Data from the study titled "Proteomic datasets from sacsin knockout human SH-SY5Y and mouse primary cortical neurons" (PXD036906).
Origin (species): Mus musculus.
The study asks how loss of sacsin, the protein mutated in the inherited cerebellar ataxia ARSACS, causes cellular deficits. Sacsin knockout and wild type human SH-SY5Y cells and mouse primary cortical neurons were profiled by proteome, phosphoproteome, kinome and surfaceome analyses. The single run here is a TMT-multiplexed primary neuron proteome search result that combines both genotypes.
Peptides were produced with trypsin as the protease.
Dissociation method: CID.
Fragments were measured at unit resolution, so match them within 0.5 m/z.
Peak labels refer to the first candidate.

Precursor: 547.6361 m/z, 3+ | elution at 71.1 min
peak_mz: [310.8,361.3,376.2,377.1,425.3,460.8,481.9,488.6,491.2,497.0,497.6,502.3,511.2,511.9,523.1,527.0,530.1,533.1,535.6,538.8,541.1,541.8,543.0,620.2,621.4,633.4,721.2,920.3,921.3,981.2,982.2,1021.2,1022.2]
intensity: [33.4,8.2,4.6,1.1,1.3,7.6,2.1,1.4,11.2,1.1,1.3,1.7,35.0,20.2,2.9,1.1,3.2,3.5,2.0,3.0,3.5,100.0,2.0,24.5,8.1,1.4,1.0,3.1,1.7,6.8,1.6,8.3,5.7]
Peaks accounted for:
376.2,y1 +K[+229.1629]
523.1,y2 +F
620.2,y3 +P
310.8,y3^2
361.3,y4^2 +T
920.3,b6
460.8,b6^2
1021.2,b7 +T
511.2,b7^2
541.8,precursor-18^3
377.1,y1 iso1
621.4,y3 iso1
921.3,b6 iso1
1022.2,b7 iso1
Suggested sequence: [+229.1629]-VDEEFATPFK[+229.1629] (90%)
Mods: a TMT 6/10/11-plex tag on the N-terminus and a TMT 6/10/11-plex tag on K10
Precursor error: +0.1 ppm
Organism: Mus musculus
Observed mass: 1639.886 Da
Order not shown by the fragments: V1-A6